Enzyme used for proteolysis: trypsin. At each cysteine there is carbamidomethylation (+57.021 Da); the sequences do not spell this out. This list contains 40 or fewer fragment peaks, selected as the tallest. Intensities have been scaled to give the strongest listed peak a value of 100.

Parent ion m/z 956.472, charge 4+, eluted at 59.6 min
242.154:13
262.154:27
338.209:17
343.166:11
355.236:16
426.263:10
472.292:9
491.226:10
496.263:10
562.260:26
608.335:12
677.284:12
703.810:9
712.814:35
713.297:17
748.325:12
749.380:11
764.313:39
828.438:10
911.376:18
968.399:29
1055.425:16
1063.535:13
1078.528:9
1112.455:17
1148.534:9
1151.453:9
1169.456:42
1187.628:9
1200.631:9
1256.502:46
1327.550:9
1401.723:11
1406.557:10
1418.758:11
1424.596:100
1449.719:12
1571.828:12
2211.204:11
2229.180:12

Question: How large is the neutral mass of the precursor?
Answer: 3821.859 Da, found by subtracting 1.00728 from the m/z and multiplying the difference by 4.

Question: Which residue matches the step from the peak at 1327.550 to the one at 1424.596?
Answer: With a residue mass of 97.053, proline (P) matches the gap of 97.046.

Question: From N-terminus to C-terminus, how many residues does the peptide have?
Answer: 39 residues.

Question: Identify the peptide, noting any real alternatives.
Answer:
#1 QLIASLDSPQLSQVHGVIQVDVAPASGGSGFSDAGGDSR, very high, 99%

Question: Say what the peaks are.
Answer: y16 at 1424.596 | y14 at 1256.502 | y13 at 1169.456 | y8 at 764.313 | y16++ at 712.814 | y10 at 968.399 | y2 at 262.154 | y6 at 562.260 | y9 at 911.376 | b3-NH3 at 338.209 | y12 at 1112.455 | y11 at 1055.425 | b3 at 355.236 | b2 at 242.154 | y17++ at 748.325 | b21 at 2229.180 | y7 at 677.284 | y30++ at 1449.719 | b21-H2O at 2211.204 | b8 at 828.438 | y5 at 491.226 | b4 at 426.263 | b5-NH3 at 496.263 | y16-H2O at 1406.557 | y13-H2O at 1151.453 | y16-H2O++ at 703.810 | y15 at 1327.550

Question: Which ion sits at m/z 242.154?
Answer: Assignment for m/z 242.154: b2, i.e. the first 2 residues (QL), charge 1+.

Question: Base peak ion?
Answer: m/z 1424.596 is due to y16, that is, the last 16 residues (PASGGSGFSDAGGDSR), charge 1+.

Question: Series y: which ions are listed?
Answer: y2, y5, y6, y7, y8, y9, y10, y11, y12, y13, y14, y15, y16, y17 and y30.

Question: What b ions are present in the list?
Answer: b2, b3, b4, b8 and b21.